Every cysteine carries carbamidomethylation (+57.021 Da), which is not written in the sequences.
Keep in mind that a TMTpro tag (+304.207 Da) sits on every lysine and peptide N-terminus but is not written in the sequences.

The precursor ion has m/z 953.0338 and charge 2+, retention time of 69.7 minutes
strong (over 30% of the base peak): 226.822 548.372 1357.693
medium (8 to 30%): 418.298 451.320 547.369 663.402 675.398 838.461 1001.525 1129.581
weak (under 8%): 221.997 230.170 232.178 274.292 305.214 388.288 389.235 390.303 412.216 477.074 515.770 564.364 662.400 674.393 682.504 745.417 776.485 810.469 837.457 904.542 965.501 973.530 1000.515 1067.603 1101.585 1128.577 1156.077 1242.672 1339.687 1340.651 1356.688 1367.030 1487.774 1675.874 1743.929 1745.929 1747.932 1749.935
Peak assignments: 305.214: intact tag, 390.303: a1, 418.298: b1, 451.320: y1, 548.372: y2, 663.402: y3, 675.398: b3, 776.485: y4, 810.469: a4, 838.461: b4, 904.542: y5, 973.530: a5, 1001.525: b5, 1067.603: y6, 1101.585: a6, 1129.581: b6, 1242.672: b7, 1339.687: b8-18, 1357.693: b8, 1487.774: y9
Leading candidate: LEQYYQIDPK
Match confidence: 99%
Other candidates: -
Mods: only the fixed ones
Elemental formula: C76[13C]14H139N15[15N]4O25
Intensity explained: 66%
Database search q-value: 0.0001

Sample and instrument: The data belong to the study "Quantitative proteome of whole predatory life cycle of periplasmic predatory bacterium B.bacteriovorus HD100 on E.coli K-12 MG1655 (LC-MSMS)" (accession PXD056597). Sample: Bdellovibrio bacteriovorus HD100. Conditions of this sample: strain: HD100 and K-12 MG1655; material: cell pellet; genotype: wild type; medium: Ca/HEPES buffer. Cleavage enzyme: trypsin. Mass spectrometer used: Orbitrap Fusion Lumos.